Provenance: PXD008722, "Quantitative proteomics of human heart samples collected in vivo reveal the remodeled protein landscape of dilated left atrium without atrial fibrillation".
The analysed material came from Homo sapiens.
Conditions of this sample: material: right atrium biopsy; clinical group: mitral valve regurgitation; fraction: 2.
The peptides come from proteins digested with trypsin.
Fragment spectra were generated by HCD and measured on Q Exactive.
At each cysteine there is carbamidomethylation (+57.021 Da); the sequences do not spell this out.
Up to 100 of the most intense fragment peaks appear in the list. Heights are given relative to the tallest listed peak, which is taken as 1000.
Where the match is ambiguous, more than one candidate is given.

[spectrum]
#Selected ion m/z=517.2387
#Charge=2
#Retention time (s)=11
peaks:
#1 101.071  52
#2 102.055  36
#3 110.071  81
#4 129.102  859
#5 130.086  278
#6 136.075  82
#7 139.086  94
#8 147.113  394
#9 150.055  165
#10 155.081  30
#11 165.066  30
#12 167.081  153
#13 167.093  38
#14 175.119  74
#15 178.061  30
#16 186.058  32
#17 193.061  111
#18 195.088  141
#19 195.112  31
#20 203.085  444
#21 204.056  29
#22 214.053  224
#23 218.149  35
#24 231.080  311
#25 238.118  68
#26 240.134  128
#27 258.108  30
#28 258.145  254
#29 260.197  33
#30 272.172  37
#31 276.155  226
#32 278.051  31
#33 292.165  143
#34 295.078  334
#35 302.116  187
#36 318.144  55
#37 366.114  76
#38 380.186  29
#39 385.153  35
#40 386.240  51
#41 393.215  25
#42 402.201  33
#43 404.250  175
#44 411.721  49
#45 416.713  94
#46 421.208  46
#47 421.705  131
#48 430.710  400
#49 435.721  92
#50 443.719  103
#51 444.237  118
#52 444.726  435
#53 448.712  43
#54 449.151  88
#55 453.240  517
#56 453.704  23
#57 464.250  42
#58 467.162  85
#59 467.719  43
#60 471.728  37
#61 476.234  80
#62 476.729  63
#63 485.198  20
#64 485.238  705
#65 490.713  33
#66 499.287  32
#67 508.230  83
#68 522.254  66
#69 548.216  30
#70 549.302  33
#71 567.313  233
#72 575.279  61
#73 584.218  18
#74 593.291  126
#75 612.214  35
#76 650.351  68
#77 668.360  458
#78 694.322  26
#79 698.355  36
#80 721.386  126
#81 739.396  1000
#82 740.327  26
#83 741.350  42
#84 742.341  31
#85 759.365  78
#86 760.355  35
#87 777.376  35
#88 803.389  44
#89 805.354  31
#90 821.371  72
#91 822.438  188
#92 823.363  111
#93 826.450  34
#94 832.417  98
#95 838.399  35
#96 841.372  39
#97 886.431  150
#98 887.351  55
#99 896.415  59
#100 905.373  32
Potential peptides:
1. M(ox)M(ox)ATYKEK, 0.99
Elemental formula: C43H72N10O15S2
Monoisotopic mass: 1032.4620 Da
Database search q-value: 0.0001
Taxon: Homo sapiens
Precursor neutral mass: 1032.463 Da
Labelled peaks: 102.055 immonium E | 129.102 y1-H2O+ | 130.086 y1-NH3+ | 136.075 immonium Y | 147.113 y1+ | 231.080 b2-CH4SO+ | 258.145 y2-H2O+ | 276.155 y2+ | 295.078 b2+ | 302.116 b3-CH4SO+ | 366.114 b3+ | 386.240 y3-H2O+ | 393.215 TYK internal | 404.250 y3+ | 411.721 y7-CH4SO++ | 421.208 YKE internal | 443.719 y7++ | 449.151 b4-H2O+ | 464.250 ATYK internal | 467.162 b4+ | 485.238 p-CH4SO++ | 508.230 p-H2O++ | 522.254 TYKE internal | 549.302 y4-H2O+ | 567.313 y4+ | 612.214 b5-H2O+ | 650.351 y5-H2O+ | 668.360 y5+ | 694.322 b6-CH4SO+ | 721.386 y6-H2O+ | 739.396 y6+ | 822.438 y7-CH4SO+ | 823.363 b7-CH4SO+ | 886.431 y7+